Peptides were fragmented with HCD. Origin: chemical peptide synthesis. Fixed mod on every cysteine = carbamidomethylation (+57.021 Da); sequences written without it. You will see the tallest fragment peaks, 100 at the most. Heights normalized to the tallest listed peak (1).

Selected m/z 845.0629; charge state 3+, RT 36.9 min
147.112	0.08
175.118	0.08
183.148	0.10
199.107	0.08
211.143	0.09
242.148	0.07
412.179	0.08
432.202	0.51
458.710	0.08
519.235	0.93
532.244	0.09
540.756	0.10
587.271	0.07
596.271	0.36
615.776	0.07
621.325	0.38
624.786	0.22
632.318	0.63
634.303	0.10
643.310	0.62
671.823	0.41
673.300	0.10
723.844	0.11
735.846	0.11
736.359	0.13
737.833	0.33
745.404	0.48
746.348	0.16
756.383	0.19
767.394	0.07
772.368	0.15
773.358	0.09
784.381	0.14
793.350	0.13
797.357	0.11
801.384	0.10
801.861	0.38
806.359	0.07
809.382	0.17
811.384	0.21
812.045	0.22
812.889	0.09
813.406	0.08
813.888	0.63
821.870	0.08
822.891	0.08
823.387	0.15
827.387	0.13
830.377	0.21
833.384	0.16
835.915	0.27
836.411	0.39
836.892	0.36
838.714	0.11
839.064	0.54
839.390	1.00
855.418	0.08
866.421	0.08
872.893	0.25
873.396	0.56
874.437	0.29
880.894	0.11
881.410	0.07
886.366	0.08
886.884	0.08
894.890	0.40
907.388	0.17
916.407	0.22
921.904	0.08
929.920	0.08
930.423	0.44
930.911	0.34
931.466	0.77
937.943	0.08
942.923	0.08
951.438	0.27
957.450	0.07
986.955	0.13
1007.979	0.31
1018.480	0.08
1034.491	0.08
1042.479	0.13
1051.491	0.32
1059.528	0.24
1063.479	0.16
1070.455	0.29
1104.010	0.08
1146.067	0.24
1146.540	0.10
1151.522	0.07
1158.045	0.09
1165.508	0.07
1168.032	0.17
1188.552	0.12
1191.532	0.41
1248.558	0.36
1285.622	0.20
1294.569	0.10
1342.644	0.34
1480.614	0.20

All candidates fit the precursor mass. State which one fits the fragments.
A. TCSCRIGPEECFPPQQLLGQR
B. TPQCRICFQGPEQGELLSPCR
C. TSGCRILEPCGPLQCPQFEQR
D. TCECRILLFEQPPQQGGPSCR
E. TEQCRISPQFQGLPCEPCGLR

Candidate B.

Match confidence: near certain
Assigned peaks: 839.390: precursor-NH3³⁺ | 519.235: y4 | 931.466: y8 | 632.318: y5 | 839.064: precursor-H2O³⁺ | 432.202: y3 | 745.404: y6 | 671.823: y12²⁺ | 1191.532: b9 | 894.890: b15²⁺ | 801.861: b13²⁺ | 1248.558: b10 | 596.271: b9²⁺ | 1342.644: y12 | 737.833: b12²⁺ | 1051.491: b18²⁺ | 1007.979: b17²⁺ | 874.437: y7 | 951.438: b16²⁺ | 1059.528: y9 | 916.407: b7 | 624.786: b10²⁺ | 811.384: y20³⁺ | 830.377: b14²⁺ | 1285.622: y11 | 756.383: b6 | 809.382: y14²⁺ | 1168.032: y19²⁺ | 1063.479: b8 | 793.350: b13-NH3²⁺ | 1188.552: y10 | 735.846: y13²⁺ | 880.894: y15-NH3²⁺ | 634.303: y11-H2O²⁺ | 673.300: b11²⁺ | 532.244: b8²⁺ | 1104.010: y18²⁺ | 199.107: b2 | 821.870: b14-NH3²⁺ | 175.118: y1 | 458.710: b7²⁺ | 942.923: b16-NH3²⁺ | 886.366: b15-NH3²⁺ | 412.179: int QGPE | 587.271: b9-H2O²⁺ | 615.776: b10-H2O²⁺